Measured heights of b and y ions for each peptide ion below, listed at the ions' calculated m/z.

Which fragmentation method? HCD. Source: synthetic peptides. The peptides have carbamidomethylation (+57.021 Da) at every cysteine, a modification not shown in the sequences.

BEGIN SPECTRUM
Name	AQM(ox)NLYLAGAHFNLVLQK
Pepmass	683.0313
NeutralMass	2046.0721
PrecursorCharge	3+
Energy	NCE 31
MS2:
147.113 56 [y1+]
200.103 100 [b2+]
275.171 26 [y2+]
347.138 16 [b3+]
388.255 38 [y3+]
461.181 3 [b4+]
487.324 15 [y4+]
499.793 24 [y8++]
563.822 27 [y10++]
574.265 14 [b5+]
599.341 60 [y11++]
655.883 53 [y12++]
714.451 14 [y6+]
737.414 94 [y13++]
780.885 7 [b14++]
793.956 25 [y14++]
850.978 39 [y15++]
861.519 30 [y7+]
924.495 62 [y16++]
998.578 34 [y8+]
1069.615 4 [y9+]
1126.637 33 [y10+]
1197.674 42 [y11+]
1310.758 16 [y12+]
1473.821 7 [y13+]
END SPECTRUM

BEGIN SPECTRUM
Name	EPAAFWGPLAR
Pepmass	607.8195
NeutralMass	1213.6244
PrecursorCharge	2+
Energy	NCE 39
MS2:
175.119 36 [y1+]
227.103 6 [b2+]
246.156 6 [y2+]
298.140 1 [b3+]
369.177 3 [b4+]
456.293 21 [y4+]
513.314 97 [y5+]
543.298 3 [y10++]
699.394 100 [y6+]
846.462 52 [y7+]
917.499 25 [y8+]
988.536 25 [y9+]
1085.589 1 [y10+]
END SPECTRUM

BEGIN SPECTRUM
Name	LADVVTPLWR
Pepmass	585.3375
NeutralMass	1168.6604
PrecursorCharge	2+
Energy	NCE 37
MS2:
175.119 25 [y1+]
185.128 41 [b2+]
300.155 93 [b3+]
336.695 1 [y5++]
361.198 7 [y2+]
399.224 11 [b4+]
474.282 2 [y3+]
571.335 56 [y4+]
599.340 1 [b6+]
672.383 72 [y5+]
696.393 1 [b7+]
771.451 100 [y6+]
870.520 32 [y7+]
985.547 59 [y8+]
1056.584 18 [y9+]
END SPECTRUM

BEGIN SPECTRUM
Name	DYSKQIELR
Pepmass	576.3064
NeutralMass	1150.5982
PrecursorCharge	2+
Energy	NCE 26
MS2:
175.119 18 [y1+]
279.098 23 [b2+]
288.203 64 [y2+]
366.130 12 [b3+]
393.745 26 [y6++]
417.246 24 [y3+]
437.261 86 [y7++]
494.225 6 [b4+]
518.793 91 [y8++]
530.330 45 [y4+]
622.283 14 [b5+]
658.388 100 [y5+]
735.367 8 [b6+]
786.483 31 [y6+]
864.410 24 [b7+]
873.515 57 [y7+]
977.494 3 [b8+]
END SPECTRUM

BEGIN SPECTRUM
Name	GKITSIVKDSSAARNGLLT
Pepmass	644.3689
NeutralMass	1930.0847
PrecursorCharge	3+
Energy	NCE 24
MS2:
120.066 48 [y1+]
186.124 54 [b2+]
233.150 25 [y2+]
299.208 23 [b3+]
400.255 10 [b4+]
471.785 10 [b9++]
487.287 3 [b5+]
515.301 5 [b10++]
558.817 4 [b11++]
594.335 6 [b12++]
600.372 7 [b6+]
616.833 9 [y12++]
629.854 3 [b13++]
666.367 8 [y13++]
673.399 4 [y6+]
699.440 9 [b7+]
707.904 6 [b14++]
722.910 6 [y14++]
744.436 10 [y7+]
764.926 3 [b15++]
766.426 17 [y15++]
793.436 8 [b16++]
815.473 9 [y8+]
816.949 57 [y16++]
849.979 100 [b17++]
873.491 63 [y17++]
902.505 6 [y9+]
906.521 63 [b18++]
942.562 2 [b9+]
989.537 5 [y10+]
1104.564 8 [y11+]
1232.659 3 [y12+]
END SPECTRUM

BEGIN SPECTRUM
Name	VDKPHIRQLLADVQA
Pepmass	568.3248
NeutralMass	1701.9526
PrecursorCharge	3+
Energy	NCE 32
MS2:
215.103 2 [b2+]
218.114 4 [y2+]
343.198 1 [b3+]
487.780 2 [b8++]
544.322 9 [b9++]
600.864 12 [b10++]
636.383 12 [b11++]
693.896 100 [b12++]
743.430 19 [b13++]
807.460 2 [b14++]
1386.785 2 [b12+]
END SPECTRUM

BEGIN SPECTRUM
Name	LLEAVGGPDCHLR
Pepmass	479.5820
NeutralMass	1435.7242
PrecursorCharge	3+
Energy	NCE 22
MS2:
175.119 2 [y1+]
227.175 26 [b2+]
288.203 1 [y2+]
293.150 1 [y4++]
356.218 5 [b3+]
399.190 4 [y6++]
425.262 1 [y3+]
427.255 4 [b4+]
427.701 8 [y7++]
456.211 38 [y8++]
505.745 20 [y9++]
526.324 2 [b5+]
541.264 26 [y10++]
583.345 1 [b6+]
585.293 2 [y4+]
605.785 100 [y11++]
662.327 17 [y12++]
797.372 4 [y6+]
854.394 3 [y7+]
911.415 9 [y8+]
1010.484 1 [y9+]
END SPECTRUM

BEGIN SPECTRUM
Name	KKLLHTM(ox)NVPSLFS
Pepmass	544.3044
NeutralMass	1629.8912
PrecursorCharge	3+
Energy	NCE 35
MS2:
106.050 54 [y1+]
129.102 100 [b2++]
242.186 4 [b4++]
253.118 70 [y2+]
257.197 4 [b2+]
370.281 3 [b3+]
434.757 2 [b7++]
483.365 5 [b4+]
491.779 15 [b8++]
541.313 94 [b9++]
589.839 11 [b10++]
620.424 6 [b5+]
633.355 49 [b11++]
689.897 42 [b12++]
982.550 4 [b8+]
1081.619 12 [b9+]
END SPECTRUM